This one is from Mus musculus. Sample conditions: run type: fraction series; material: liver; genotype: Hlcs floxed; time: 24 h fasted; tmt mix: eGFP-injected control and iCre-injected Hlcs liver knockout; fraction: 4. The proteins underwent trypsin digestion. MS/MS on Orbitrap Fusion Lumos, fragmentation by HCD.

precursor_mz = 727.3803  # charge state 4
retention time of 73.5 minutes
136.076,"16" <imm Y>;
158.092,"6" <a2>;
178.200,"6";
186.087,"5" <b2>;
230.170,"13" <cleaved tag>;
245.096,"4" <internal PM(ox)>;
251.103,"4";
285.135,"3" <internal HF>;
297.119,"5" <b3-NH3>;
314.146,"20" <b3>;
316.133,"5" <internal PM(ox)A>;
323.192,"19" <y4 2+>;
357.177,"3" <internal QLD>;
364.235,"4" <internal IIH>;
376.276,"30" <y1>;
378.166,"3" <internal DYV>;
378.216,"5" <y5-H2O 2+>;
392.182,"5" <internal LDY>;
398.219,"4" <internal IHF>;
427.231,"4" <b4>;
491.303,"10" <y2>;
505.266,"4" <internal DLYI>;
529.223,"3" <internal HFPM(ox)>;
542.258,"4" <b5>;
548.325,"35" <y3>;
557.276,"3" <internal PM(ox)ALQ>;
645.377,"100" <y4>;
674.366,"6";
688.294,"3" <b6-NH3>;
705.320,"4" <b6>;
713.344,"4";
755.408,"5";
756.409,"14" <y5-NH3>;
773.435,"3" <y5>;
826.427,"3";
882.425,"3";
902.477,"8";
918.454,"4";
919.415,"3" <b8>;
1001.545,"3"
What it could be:
1) NAQLDYVDLYIIHFPM(ox)ALQPGDK(tmt) (0.95)
Modified residues: oxidation on M16 and a TMT 6/10/11-plex tag on K23
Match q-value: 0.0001
Neutral mass: 2905.492 Da
Residues the ladder does not order: N1-A2, V7-D8, L9-L18